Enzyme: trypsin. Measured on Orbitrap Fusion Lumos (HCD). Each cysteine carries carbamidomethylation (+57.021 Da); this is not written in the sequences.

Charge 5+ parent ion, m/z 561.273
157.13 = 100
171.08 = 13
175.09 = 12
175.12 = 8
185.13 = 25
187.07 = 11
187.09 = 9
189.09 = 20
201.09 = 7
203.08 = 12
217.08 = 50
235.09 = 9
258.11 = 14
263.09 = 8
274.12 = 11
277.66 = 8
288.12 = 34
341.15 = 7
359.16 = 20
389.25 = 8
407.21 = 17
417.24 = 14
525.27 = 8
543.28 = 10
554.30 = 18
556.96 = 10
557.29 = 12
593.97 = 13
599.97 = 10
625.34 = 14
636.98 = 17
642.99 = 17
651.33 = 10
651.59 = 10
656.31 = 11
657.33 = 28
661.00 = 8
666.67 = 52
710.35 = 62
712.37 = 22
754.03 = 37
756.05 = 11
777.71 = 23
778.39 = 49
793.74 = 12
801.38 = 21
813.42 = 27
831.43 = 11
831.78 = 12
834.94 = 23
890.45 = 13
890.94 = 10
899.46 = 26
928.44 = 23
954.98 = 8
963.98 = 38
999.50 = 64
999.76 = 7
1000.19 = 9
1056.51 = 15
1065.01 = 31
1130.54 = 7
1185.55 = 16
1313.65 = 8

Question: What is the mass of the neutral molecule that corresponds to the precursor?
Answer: The expression (m/z − 1.00728) × 5 evaluates to 2801.329 Da.

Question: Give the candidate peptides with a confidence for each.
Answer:
* AITDAAMMAEELK[GG]KEQDTSAHLER	0.98

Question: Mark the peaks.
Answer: 157.13 [a2+] | 171.08 [int TS-H2O] | 175.09 [int AM-CO] | 175.12 [y1+] | 185.13 [b2+] | 187.07 [int DA] | 189.09 [int TS] | 201.09 [int AE] | 203.08 [int AM] | 217.08 [int TD] | 235.09 [int MM-CO] | 258.11 [int EQ] | 263.09 [int MM] | 274.12 [int AAM] | 277.66 [y4++] | 288.12 [int TDA] | 359.16 [int TDAA] | 407.21 [y7++] | 417.24 [y3+] | 525.27 [b6-H2O+] | 543.28 [b6+] | 554.30 [y4+] | 556.96 [y13+++] | 557.29 [y13+++ iso1] | 599.97 [y14+++] | 625.34 [y5+] | 642.99 [y15+++] | 656.31 [b7-H2O+] | 657.33 [y11++] | 666.67 [y16+++] | 710.35 [y17+++] | 712.37 [y6+] | 754.03 [y18+++] | 777.71 [y19+++] | 778.39 [y12++] | 801.38 [y20+++] | 813.42 [y7+] | 834.94 [y13++] | 890.45 [y14-H2O++] | 890.94 [y14-NH3++] | 899.46 [y14++] | 928.44 [y8+] | 954.98 [y15-H2O++] | 963.98 [y15++] | 999.50 [y16++] | 1056.51 [y9+] | 1065.01 [y17++] | 1130.54 [y18++] | 1185.55 [y10+] | 1313.65 [y11+]

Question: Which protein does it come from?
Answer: Myosin-2 (Myh2, G3UW82), residues 1765 to 1788; the same sequence is also encoded elsewhere (other genes: 8).